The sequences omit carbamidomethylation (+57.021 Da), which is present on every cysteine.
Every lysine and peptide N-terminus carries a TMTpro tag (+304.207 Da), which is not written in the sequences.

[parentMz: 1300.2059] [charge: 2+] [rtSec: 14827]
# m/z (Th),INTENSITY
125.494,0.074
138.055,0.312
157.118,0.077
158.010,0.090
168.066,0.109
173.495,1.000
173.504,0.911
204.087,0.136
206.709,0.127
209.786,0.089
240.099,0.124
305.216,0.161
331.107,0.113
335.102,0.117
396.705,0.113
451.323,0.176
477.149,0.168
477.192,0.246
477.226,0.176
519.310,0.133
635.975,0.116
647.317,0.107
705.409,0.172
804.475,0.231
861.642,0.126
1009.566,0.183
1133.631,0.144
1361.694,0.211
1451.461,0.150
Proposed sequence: VDVSVPDVDVHGPDWNLK (prob. 90%)
Chemical formula: C105[13C]14H185N25[15N]4O35; Calculated monoisotopic mass: 2598.3939 Da; Error: +1.3 ppm; Intensity explained: 17%; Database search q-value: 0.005; Protein: AHNAK nucleoprotein (Ahnak, E9Q616); Location: 979-996; Taxon: Mus musculus; Order not shown by the fragments: V1-D2, V3-S4, P6-H11, G12-L17
Annotated peaks: 305.216 [whole tag], 451.323 [y_1], 519.310 [b_2], 705.409 [b_4], 804.475 [b_5], 1133.631 [y_7]

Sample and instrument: The biological source of the sample is Mus musculus. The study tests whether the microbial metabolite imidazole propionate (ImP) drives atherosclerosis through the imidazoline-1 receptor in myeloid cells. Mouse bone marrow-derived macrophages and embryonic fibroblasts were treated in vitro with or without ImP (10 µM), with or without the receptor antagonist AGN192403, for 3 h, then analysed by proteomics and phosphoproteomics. The digestion used trypsin. Precursors were fragmented using HCD; instrument: Orbitrap Fusion.